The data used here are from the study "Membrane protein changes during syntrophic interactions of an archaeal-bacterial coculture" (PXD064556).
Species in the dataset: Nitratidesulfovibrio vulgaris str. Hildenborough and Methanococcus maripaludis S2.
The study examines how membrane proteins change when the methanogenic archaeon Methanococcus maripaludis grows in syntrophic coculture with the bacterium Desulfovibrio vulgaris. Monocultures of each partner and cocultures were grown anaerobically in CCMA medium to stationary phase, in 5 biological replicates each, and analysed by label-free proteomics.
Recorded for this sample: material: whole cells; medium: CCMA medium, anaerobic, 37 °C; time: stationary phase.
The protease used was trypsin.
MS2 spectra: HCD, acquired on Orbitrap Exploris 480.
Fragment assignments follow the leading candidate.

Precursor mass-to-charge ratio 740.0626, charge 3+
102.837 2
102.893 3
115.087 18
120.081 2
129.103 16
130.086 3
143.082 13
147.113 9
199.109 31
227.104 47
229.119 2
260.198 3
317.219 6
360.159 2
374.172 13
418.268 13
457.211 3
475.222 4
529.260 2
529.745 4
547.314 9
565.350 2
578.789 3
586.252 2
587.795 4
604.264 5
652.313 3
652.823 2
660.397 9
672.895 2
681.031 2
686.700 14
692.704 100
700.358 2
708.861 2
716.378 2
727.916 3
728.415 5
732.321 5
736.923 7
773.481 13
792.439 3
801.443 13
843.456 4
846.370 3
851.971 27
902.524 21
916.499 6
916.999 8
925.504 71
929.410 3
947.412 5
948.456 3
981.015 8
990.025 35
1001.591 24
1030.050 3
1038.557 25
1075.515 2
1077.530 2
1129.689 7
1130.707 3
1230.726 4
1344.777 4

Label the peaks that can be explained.
147.113  y1
260.198  y2
317.219  y3
418.268  y4
547.314  y5
660.397  y6
773.481  y7
902.524  y8
1001.591  y9
1129.689  y10
565.350  y10 2+
1230.726  y11
1344.777  y12
672.895  y12 2+
736.923  y13 2+
801.443  y14 2+
851.971  y15 2+
925.504  y16 2+
990.025  y17 2+
1038.557  y18 2+
692.704  y18 3+
716.378  y19 3+
143.082  b2
129.103  y1-H2O
130.086  y1-NH3
727.916  y13-H2O 2+
728.415  y13-NH3 2+
792.439  y14-H2O 2+
843.456  y15-NH3 2+
916.499  y16-H2O 2+
916.999  y16-NH3 2+
981.015  y17-H2O 2+
1030.050  y18-NH3 2+
115.087  a2
199.109  int(PE-CO)
227.104  int(PE)
229.119  int(VE)
374.172  int(PEF)
475.222  int(PEFT)
604.264  int(PEFTE)
732.321  int(PEFTEQ)
120.081  immonium F

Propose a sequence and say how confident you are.
AAPEFTEQNTKVELLETGIK
Confidence in the match: 99%